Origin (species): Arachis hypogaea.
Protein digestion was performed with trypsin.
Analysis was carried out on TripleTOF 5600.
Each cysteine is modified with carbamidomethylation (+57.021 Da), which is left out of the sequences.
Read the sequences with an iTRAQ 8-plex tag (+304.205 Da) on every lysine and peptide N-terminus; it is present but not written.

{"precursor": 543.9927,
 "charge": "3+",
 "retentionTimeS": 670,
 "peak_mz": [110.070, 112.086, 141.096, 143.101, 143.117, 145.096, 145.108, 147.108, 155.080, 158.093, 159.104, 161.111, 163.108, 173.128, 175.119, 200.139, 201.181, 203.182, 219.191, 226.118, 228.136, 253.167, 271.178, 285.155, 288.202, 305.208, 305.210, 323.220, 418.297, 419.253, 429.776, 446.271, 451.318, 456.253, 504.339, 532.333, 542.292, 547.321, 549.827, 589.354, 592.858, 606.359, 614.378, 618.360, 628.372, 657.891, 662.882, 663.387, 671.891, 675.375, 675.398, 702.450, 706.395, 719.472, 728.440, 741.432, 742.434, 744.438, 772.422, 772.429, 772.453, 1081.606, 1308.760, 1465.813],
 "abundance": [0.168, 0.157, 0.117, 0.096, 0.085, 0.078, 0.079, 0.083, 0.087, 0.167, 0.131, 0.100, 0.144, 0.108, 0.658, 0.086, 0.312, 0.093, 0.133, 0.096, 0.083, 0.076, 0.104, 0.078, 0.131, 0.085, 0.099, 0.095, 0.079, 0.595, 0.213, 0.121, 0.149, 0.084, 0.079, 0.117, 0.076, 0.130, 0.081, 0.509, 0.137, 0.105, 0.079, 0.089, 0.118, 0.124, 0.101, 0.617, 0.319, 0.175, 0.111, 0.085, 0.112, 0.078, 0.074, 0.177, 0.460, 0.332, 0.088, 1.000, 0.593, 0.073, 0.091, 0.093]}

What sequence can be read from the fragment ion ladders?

The precursor ion (m/z 543.9927, charge 3+) has a neutral mass of 1628.956 Da.

From a start of water plus a proton (19.018), the y ions read from the C-terminal end:
y1 175.119: +156.101 = R
y2 288.202: +113.083 = L/I
y4 446.271: +158.069 = a gap, perhaps A + S, or G + T
y5 547.321: +101.050 = T
y6 618.360: +71.039 = A
y7 675.375: +57.015 = G
y8 772.429: +97.054 = P
Step from the final y ion to the whole peptide (MH+): 857.53 = a stretch of undetermined residues

b ions in order from the N-terminus, measured from a proton (1.007):
b1 419.253: +418.246 = N with the terminal +304.21
b2 532.333: +113.080 = L/I
b3 589.354: +57.021 = G
b4 702.450: +113.096 = L/I

Across the two ladders, b 702.450 to the complement of y 772.429: 156.09 = R

Reading, N- to C-terminus: NLGLRPGAT<gap 158.069>LR (unresolved stretches are given as masses). Read L as L or I.

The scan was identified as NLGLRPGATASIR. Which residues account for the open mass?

AS weighs 158.069, for the gap of 158.069.
The whole peptide comes to 1628.963 Da, against 1628.956 measured.

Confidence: 0.99
What each peak is: 175.119 y1; 288.202 y2; 446.271 y4; 547.321 y5; 618.360 y6; 675.375 y7; 772.429 y8; 549.827 y11^2; 606.359 y12^2; 419.253 b1; 532.333 b2; 589.354 b3; 702.450 b4; 429.776 b5^2; 592.858 b9^2; 628.372 b10^2; 671.891 b11^2; 728.440 b12^2; 158.093 y1-NH3; 271.178 y2-NH3; 456.253 y9-NH3^2; 1081.606 y11-NH3; 662.882 b11-H2O^2; 663.387 b11-NH3^2; 504.339 a2; 155.080 int PG; 226.118 int PGA; 112.086 R-NH3 immonium; 305.210 tag ion